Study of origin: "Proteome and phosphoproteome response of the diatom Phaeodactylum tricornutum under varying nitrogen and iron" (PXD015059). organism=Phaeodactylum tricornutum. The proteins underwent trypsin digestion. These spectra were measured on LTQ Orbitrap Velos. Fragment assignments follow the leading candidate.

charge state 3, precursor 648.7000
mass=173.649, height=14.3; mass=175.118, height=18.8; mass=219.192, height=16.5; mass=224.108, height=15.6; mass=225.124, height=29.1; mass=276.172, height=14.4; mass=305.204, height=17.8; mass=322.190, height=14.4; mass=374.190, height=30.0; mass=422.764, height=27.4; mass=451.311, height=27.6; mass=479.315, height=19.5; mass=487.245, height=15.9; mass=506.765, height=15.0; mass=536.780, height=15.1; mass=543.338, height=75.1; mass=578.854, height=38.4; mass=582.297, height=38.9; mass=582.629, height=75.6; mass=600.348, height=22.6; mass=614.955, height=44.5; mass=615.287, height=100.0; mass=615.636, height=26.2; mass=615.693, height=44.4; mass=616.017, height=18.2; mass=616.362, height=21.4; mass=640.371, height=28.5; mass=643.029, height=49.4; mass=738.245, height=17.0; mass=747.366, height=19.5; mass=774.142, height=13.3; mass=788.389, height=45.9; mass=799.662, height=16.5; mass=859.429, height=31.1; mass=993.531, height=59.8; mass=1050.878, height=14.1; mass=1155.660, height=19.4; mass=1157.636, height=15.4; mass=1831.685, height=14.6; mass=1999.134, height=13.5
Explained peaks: [(175.118, "y1+"), (322.190, "b3-NH3++"), (422.764, "b5++"), (479.315, "b6++"), (543.338, "b7++"), (578.854, "b8++"), (643.029, "prec-NH3+++"), (788.389, "y7+"), (859.429, "y8+")]
Putative IDs:
- [+304.2054]-RAQLALQAGNEELAR [fairly confident]
PTMs: an iTRAQ 8-plex tag on the N-terminus | Precursor error: -3.8 ppm | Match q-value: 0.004 | Protein: PspA/IM30 family protein (PTTT1_LOCUS54955, A0A8J9U0R0) | Protein positions: 37-51 | Observed mass: 1943.078 Da | Residues the ladder does not order: R1-A5, G9-A14